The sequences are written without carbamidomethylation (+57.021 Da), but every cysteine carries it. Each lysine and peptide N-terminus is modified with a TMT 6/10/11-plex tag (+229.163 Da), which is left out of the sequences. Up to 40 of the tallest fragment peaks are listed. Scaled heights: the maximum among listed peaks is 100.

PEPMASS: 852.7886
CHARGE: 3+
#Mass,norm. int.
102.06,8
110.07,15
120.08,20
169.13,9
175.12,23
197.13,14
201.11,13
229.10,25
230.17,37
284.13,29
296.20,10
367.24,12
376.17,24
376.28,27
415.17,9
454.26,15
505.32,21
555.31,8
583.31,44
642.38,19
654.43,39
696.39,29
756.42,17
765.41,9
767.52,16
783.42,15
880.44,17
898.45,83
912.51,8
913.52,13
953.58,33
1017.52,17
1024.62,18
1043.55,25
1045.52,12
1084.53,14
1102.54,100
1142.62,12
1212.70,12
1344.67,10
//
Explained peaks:
- y1 +R, 175.12
- y6, 654.43
- y7 +I, 767.52
- y9 +GE, 953.58
- y10 +A, 1024.62
- y12 +ST, 1212.70
- y15^2+ +GLE, 756.42
- b2 +SH, 454.26
- b3 +E, 583.31
- b4 +L, 696.39
- b5 +S, 783.42
- b6 +D, 898.45
- b7 +F, 1045.52
- b8 +G, 1102.54
- b10 +LE, 1344.67
- b5-H2O, 765.41
- b6-H2O, 880.44
- b8-H2O, 1084.53
- a3, 555.31
- a7, 1017.52
- PV-CO internal, 169.13
- PV internal, 197.13
- PVV internal, 296.20
- PVVA internal, 367.24
- imm. E, 102.06
- imm. H, 110.07
- imm. F, 120.08
- whole tag, 230.17
Assignment: SHELSDFGLESTAGEIPVVAIR
Probability correct: 99%
Modifications: only the fixed ones
Chemical formula: C110[13C]4H183N28[15N]O37
Theoretical neutral mass: 2555.3434 Da
Share of listed intensity explained: 74%
Bond coverage: 13 of 21
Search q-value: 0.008
Organism: Homo sapiens
Observed mass: 2555.344 Da
Termini: one end was not made by the enzyme
Order taken from the database: S1-H2, L9-E10, S11-T12, G14-E15, P17-I21

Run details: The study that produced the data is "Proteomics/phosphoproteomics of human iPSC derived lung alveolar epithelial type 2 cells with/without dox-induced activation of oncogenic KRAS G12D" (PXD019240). Sample: Homo sapiens. Protease used: trypsin. The experiment used Q Exactive HF-X as its mass spectrometer. Fragment peaks have been charge-reduced to 1+ wherever their charge could be determined.